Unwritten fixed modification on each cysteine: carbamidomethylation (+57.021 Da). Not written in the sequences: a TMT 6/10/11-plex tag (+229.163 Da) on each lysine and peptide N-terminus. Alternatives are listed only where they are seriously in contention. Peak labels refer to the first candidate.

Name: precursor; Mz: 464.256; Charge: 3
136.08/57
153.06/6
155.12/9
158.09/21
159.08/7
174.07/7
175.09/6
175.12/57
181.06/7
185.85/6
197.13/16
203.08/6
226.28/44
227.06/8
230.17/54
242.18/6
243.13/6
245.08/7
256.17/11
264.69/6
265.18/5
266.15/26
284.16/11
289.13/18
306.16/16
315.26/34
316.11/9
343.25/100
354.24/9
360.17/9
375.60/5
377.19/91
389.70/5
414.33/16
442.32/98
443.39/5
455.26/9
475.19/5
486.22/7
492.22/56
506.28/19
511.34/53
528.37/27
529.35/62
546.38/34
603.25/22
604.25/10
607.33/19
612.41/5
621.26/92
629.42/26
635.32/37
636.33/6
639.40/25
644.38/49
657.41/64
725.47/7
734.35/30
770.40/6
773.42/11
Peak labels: {"y1+ +R": 175.12, "y2+ +M": 306.16, "y3+ +A": 377.19, "y4+ +D": 492.22, "y5+ +E": 621.26, "y6+ +I": 734.35, "b1+ +L": 343.25, "b2+ +V": 442.32, "b3+ +S": 529.35, "b4+ +Q": 657.41, "y1-NH3+": 158.09, "y2-NH3+": 289.13, "y3-NH3+": 360.17, "y4-NH3+": 475.19, "y5-H2O+": 603.25, "b3-H2O+": 511.34, "b4-H2O+": 639.40, "a1+": 315.26, "a2+": 414.33, "a4+": 629.42, "internal AM-CO": 175.09, "internal AM": 203.08, "internal IE": 243.13, "internal EDA": 316.11, "internal QIED": 486.22, "whole tag": 230.17}
Matches:
1. LVSQIEDAMR	99%
Mods: only the fixed ones | Chemical formula: C56[13C]4H104N15[15N]O19S | Calculated mass: 1389.7489 Da | Explained intensity: 66% | Bond coverage: 9 of 9 | Protein: Mediator of RNA polymerase II transcription subunit 15 (MED15, Q96RN5) | Species: Homo sapiens | Precursor neutral mass: 1389.746 Da

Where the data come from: organism=Homo sapiens. The sample: strain: SaOS-2; material: osteosarcoma cells; tmt mix: MST4 overexpression and empty vector control, three replicates each. The protease here was trypsin. How were the spectra acquired? On Orbitrap Fusion, using HCD.